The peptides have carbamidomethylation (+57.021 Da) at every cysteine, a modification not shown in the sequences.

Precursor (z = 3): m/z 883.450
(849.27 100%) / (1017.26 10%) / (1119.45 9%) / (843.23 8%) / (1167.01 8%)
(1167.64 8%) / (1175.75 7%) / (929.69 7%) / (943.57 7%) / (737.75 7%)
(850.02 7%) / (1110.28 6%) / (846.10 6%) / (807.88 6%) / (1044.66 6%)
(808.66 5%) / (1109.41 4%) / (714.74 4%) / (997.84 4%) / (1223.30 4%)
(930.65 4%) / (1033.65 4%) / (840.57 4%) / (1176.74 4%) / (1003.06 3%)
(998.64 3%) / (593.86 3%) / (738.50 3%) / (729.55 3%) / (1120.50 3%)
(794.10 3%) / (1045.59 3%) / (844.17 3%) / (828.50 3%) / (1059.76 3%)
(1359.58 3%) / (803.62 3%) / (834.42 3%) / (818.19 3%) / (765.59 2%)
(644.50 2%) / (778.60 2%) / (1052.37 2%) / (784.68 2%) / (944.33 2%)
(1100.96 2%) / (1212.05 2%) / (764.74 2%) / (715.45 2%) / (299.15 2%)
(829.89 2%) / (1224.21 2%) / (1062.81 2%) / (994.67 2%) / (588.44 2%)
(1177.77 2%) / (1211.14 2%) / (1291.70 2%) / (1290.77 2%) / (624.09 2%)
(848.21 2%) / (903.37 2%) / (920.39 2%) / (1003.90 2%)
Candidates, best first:
1. INALNEHQLSTHDMN(+0.98)TLALVIDGK: 0.95
Mods: deamidation on N15
Chemical formula: C113H186N32O39S
Bonds covered: 11 of 23
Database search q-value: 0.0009
Organism: Saccharomyces cerevisiae
Residues whose order the peaks leave open: I1-A3, N5-L9, S10-H12, D13-M14, V20-D22, G23-K24
Annotation: 299.15 is b3, 644.50 is y6, 715.45 is y7, 828.50 is y8, 929.69 is y9, 930.65 is y9 M+1, 1003.06 is b18²⁺, 1033.65 is b9, 1044.66 is y10, 1045.59 is y10 M+1, 1059.76 is b19²⁺, 1119.45 is y20²⁺, 1167.01 is y21-H2O²⁺ or y21-NH3²⁺, 1223.30 is b22²⁺, 1290.77 is y12, 1291.70 is y12 M+1

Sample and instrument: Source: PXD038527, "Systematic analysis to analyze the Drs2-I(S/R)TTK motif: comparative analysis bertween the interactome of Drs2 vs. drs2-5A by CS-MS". The origin of the sample is Saccharomyces cerevisiae. Conditions of this sample: material: cells; treatment: DSSO crosslinking 2.5 mM; extract: GFP-Trap pull-down. The peptides come from proteins digested with trypsin. The peptide ions were fragmented by CID; the mass spectrometer was LTQ Orbitrap Velos. Fragments were measured at unit resolution, so match them within 0.5 m/z.